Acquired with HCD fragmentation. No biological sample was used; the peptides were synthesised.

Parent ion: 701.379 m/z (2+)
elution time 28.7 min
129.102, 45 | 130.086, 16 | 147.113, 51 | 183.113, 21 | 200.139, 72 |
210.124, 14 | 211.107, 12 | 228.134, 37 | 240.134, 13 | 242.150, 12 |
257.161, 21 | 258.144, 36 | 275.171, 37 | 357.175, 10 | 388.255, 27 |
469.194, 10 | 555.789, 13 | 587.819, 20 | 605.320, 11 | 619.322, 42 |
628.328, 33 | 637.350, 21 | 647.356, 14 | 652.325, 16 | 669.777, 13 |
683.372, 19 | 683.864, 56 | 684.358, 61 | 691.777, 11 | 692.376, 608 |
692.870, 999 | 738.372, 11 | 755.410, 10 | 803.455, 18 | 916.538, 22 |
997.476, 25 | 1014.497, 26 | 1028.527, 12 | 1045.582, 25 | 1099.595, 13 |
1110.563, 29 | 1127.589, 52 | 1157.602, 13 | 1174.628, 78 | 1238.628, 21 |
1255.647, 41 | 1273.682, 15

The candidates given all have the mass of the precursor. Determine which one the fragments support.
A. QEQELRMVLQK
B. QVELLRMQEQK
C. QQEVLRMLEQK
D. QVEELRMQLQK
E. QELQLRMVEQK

QVEELRMQLQK, listed as D. The b and y ion matches total 9 for A, 12 for B, 7 for C, 18 for D and 7 for E.

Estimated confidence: near certain, 99%
Peak assignments: 147.113 -> y1, 275.171 -> y2, 388.255 -> y3, 647.356 -> y5, 803.455 -> y6, 916.538 -> y7, 1045.582 -> y8, 1174.628 -> y9, 587.819 -> y9++, 1273.682 -> y10, 637.350 -> y10++, 228.134 -> b2, 357.175 -> b3, 755.410 -> b6, 1014.497 -> b8, 1127.589 -> b9, 1255.647 -> b10, 628.328 -> b10++, 129.102 -> y1-H2O, 130.086 -> y1-NH3, 257.161 -> y2-H2O, 258.144 -> y2-NH3, 1157.602 -> y9-NH3, 210.124 -> b2-H2O, 211.107 -> b2-NH3, 469.194 -> b4-NH3, 738.372 -> b6-NH3, 997.476 -> b8-NH3, 1110.563 -> b9-NH3, 555.789 -> b9-NH3++, 1238.628 -> b10-NH3, 619.322 -> b10-H2O++, 200.139 -> a2, 1099.595 -> a9, 692.376 -> precursor-H2O++, 692.870 -> precursor-NH3++, 242.150 -> int QL